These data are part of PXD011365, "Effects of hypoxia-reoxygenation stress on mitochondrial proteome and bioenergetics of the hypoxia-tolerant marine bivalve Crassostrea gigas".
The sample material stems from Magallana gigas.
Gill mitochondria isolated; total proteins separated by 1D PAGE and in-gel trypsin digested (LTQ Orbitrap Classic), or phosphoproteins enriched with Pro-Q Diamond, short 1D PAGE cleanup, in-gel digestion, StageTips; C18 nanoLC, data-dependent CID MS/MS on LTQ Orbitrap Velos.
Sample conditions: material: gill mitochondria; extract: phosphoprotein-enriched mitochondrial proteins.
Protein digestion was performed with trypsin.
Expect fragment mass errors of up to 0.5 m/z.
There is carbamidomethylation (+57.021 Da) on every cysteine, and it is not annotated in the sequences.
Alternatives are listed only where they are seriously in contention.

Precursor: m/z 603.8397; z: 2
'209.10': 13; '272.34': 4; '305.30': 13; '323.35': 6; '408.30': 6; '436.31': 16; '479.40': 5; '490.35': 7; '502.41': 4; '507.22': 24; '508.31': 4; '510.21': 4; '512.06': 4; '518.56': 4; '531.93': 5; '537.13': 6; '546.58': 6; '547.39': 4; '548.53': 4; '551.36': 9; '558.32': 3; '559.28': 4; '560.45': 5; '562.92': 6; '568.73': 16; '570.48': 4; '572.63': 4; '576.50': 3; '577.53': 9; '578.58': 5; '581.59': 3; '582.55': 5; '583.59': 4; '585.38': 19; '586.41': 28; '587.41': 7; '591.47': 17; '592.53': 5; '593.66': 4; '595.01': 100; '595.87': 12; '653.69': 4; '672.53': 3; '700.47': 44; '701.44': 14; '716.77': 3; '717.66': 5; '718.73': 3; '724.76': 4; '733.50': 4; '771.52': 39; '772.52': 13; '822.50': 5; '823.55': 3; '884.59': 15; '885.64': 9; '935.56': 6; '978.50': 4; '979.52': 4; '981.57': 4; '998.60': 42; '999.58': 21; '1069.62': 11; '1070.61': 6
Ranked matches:
1) HANIAPFAIPR [0.99]
Calculated mass: 1205.6669 Da
Precursor mass error: -1.7 ppm
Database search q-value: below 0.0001
Observed mass: 1205.665 Da
Order not fixed by the main ion series: P6-A8, P10-R11
Matched peaks:
* 209.10 = b2
* 272.34 = y2
* 305.30 = b3-H2O
* 408.30 = a4
* 436.31 = b4
* 490.35 = b5-NH3
* 507.22 = b5
* 508.31 = b5 isotope
* 585.38 = y5-H2O
* 586.41 = y5-NH3 or b6-H2O
* 595.01 = parent-H2O^2
* 700.47 = y6
* 701.44 = y6 isotope
* 733.50 = b7-H2O
* 771.52 = y7
* 772.52 = y7 isotope
* 822.50 = b8
* 823.55 = b8 isotope
* 884.59 = y8
* 885.64 = y8 isotope
* 935.56 = b9
* 981.57 = y9-NH3
* 998.60 = y9
* 999.58 = y9 isotope
* 1069.62 = y10
* 1070.61 = y10 isotope